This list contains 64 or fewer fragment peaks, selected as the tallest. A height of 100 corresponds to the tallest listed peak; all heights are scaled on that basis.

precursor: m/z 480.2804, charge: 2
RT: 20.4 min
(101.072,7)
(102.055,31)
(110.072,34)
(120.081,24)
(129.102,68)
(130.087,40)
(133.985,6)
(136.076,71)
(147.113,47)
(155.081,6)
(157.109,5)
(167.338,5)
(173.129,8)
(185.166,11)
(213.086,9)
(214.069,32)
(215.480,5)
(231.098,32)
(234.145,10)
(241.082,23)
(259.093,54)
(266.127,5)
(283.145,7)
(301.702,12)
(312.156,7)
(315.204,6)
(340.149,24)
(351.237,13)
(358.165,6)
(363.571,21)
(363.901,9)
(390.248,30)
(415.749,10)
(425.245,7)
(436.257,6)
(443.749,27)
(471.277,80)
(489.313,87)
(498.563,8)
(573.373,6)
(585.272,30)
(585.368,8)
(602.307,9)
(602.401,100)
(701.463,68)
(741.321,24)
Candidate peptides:
- EEVIVRSK 99%
Formula: C41H74N12O14
Calculated monoisotopic mass: 958.5447 Da
Explained intensity: 64%
Cleavages seen: 6 of 7
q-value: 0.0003
Observed mass: 958.546 Da
Identified fragments: 147.11 is y1, 234.15 is y2, 390.25 is y3, 489.31 is y4, 602.40 is y5, 301.70 is y5 2+, 701.46 is y6, 351.24 is y6 2+, 259.09 is b2, 358.17 is b3, 129.10 is y1-H2O, 130.09 is y1-NH3, 585.37 is y5-NH3, 241.08 is b2-H2O, 340.15 is b3-H2O, 102.06 is a1, 231.10 is a2, 471.28 is parent-H2O 2+

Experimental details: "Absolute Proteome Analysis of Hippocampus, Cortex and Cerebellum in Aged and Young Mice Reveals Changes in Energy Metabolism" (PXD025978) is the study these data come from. Derived from Mus musculus. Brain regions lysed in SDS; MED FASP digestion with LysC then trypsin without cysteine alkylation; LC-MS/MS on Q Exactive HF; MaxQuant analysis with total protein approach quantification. The sample: strain: C57BL/10J; extract: SDS lysate, MED FASP LysC and trypsin digest. Proteins were cut into peptides with trypsin. MS2 spectra: HCD, acquired on Q Exactive HF.